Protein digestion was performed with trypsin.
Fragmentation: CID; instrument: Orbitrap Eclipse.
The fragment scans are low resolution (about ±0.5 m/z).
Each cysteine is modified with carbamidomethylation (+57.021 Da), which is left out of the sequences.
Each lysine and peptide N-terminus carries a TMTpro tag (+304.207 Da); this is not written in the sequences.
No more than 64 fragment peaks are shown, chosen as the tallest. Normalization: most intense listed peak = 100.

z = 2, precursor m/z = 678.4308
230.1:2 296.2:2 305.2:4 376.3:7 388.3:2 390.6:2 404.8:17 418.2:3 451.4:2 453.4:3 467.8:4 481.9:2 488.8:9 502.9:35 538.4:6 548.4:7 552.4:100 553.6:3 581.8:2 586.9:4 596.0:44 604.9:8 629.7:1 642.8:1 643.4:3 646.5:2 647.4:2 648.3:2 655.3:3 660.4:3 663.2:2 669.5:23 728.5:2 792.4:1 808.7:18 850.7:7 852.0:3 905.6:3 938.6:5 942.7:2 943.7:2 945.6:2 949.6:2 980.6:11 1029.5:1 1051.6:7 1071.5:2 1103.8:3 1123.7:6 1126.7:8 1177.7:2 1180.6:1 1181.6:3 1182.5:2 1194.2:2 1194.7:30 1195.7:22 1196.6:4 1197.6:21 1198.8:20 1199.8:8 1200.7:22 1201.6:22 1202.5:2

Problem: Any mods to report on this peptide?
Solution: No reportable modification.

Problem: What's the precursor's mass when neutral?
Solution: It is 1354.847 Da, since (m/z − 1.00728) × 2 gives that value.

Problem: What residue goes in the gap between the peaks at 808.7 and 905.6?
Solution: Gap 96.9: proline (P), residue mass 97.1.

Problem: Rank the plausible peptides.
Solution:
1) AKPVVSF - almost certain

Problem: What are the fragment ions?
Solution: 376.3 b1, 502.9 b4²⁺, 548.4 y5, 552.4 b5²⁺, 596.0 b6²⁺, 669.5 precursor-H2O²⁺, 808.7 b2, 905.6 b3, 980.6 y6, 1103.8 b5